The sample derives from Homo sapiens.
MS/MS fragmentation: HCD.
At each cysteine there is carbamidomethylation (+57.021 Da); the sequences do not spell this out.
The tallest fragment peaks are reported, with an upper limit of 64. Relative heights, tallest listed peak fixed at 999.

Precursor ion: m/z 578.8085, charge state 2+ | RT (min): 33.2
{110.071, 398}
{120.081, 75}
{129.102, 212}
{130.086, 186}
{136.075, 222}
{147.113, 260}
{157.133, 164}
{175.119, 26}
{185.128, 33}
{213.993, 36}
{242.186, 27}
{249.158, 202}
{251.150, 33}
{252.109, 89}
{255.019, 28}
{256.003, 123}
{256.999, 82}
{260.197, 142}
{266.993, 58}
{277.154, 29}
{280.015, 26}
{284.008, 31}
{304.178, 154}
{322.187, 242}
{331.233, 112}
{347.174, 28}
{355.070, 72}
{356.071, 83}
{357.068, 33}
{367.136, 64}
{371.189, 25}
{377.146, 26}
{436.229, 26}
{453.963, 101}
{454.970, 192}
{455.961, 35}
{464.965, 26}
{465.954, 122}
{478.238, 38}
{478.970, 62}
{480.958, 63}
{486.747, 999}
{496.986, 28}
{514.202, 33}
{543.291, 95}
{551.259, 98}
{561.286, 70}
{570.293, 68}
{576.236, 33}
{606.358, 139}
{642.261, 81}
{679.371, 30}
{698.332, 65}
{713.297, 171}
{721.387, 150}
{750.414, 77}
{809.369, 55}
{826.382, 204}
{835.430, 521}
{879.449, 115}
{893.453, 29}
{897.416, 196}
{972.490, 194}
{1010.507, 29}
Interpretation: ALHNDFQALK
Conf.: very strong
Molecular formula: C52H81N15O15
Calculated mass: 1155.6037 Da
Share of listed intensity explained: 67%
Order taken from the database: F6-Q7
Marked peaks:
Imm-H 110.071
Imm-F 120.081
y(1)-H2O 129.102
y(1)-NH3 130.086
y(1) 147.113
a(2) 157.133
b(2) 185.128
y(2)-H2O 242.186
internal-LH 251.150
internal-HN 252.109
y(2) 260.197
b(3)-H2O 304.178
b(3) 322.187
y(3) 331.233
internal-FQA 347.174
internal-HND 367.136
internal-NDF 377.146
b(4) 436.229
y(8)-NH3(2+) 478.238
y(8)(2+) 486.747
internal-HNDF 514.202
y(9)(2+) 543.291
b(5) 551.259
precursor-NH3(2+) 570.293
y(5) 606.358
y(6) 721.387
b(7) 826.382
y(7) 835.430
b(8) 897.416
y(8) 972.490
b(9) 1010.507